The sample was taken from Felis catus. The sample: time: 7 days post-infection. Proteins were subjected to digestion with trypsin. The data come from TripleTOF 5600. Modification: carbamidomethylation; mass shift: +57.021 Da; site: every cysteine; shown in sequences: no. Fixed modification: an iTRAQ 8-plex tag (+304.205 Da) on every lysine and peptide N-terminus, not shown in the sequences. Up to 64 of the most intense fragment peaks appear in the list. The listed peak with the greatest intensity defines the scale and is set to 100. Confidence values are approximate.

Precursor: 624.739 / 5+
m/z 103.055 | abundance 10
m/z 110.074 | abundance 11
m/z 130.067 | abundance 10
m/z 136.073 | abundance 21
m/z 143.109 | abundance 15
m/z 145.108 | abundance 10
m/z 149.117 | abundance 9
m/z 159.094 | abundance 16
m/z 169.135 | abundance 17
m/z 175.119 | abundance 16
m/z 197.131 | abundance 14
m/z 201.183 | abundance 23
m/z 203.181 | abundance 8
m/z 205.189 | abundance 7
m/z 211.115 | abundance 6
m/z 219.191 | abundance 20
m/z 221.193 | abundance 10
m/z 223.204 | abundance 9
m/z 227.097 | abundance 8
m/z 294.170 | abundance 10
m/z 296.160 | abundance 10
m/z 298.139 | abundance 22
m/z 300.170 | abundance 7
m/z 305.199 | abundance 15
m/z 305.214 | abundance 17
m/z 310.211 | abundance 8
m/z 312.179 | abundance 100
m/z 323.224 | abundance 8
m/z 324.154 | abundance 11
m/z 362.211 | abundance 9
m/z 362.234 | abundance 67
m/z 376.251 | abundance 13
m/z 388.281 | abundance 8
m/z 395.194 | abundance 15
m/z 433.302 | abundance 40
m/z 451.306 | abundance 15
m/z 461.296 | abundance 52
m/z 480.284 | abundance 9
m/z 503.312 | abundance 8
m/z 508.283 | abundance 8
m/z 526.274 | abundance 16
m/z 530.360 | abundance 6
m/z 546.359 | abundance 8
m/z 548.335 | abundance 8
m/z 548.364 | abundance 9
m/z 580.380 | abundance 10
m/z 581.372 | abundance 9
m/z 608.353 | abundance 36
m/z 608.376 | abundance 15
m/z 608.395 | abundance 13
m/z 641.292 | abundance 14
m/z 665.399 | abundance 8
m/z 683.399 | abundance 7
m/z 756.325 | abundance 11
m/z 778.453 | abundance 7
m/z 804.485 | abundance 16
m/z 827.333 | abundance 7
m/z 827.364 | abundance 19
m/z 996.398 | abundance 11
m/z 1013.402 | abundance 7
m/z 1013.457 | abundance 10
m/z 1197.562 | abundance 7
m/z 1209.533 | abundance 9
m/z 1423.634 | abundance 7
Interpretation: GVFPVLYSKPPEAIWADDVDHR
Certainty: confident, 99%
Molecular formula: C131[13C]14H219N35[15N]2O39 | Calculated monoisotopic mass: 3118.6701 Da | Matched intensity: 59% | Bonds covered: 13 of 21 | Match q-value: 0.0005 | Organism: Felis catus | Observed mass: 3118.659 Da
Annotated peaks: 110.074 -> imm H, 136.073 -> imm Y, 159.094 -> imm W, 175.119 -> y1, 294.170 -> y2-H2O, 298.139 -> int PEA, 300.170 -> int IW, 305.214 -> cleaved tag, 310.211 -> int PVL, 312.179 -> y2, 324.154 -> int PPE, 362.234 -> b1, 395.194 -> int PPEA, 433.302 -> a2, 461.296 -> b2, 526.274 -> y4, 530.360 -> int KP, 580.380 -> a3, 608.376 -> b3, 641.292 -> y5, 683.399 -> int YSK, 756.325 -> y6, 804.485 -> b5, 827.364 -> y7, 996.398 -> y8-NH3, 1013.457 -> y8, 1197.562 -> y10, 1423.634 -> y12